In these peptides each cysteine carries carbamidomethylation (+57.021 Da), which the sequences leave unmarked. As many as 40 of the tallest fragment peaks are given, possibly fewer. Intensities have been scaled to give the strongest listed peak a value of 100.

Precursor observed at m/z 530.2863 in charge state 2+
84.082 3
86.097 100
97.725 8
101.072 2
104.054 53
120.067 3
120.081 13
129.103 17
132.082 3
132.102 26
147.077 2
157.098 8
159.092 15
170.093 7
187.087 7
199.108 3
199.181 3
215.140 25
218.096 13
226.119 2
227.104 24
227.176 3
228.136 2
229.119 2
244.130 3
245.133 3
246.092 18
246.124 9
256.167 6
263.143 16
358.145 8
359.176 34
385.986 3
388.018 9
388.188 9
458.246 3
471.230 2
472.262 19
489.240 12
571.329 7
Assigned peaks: 132.102 (y(1)), 263.143 (y(2)), 489.240 (y(4)), 246.092 (b(2)), 359.176 (b(3)), 472.262 (b(4)), 571.329 (b(5)), 245.133 (y(2)-18), 471.230 (y(4)-18), 218.096 (a(2)), 199.108 (PE-28 internal), 199.181 (II-28 internal), 227.104 (PE internal), 227.176 (II internal), 358.145 (PEM internal), 86.097 (immonium L/I), 104.054 (immonium M)
Putative peptide: NMIIVPEMI
Confidence: 99%
Not ruled out: none close
Mods: none
Formula: C47H82N10O13S2
Theoretical neutral mass: 1058.5504 Da
Intensity explained: 68%
Bond coverage: 6 of 8
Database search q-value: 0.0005
Species: Nematostella vectensis
Precursor neutral mass: 1058.558 Da
Order not shown by the fragments: N1-M2, P6-E7

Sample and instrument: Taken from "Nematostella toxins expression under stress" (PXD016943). Taxonomy: Nematostella vectensis. Conditions of this sample: material: whole polyps (3 females pooled); strain: North Carolina population; treatment: control (20 °C, normal conditions). Cleavage enzyme: trypsin. The instrument was Q Exactive, and the fragmentation method was HCD.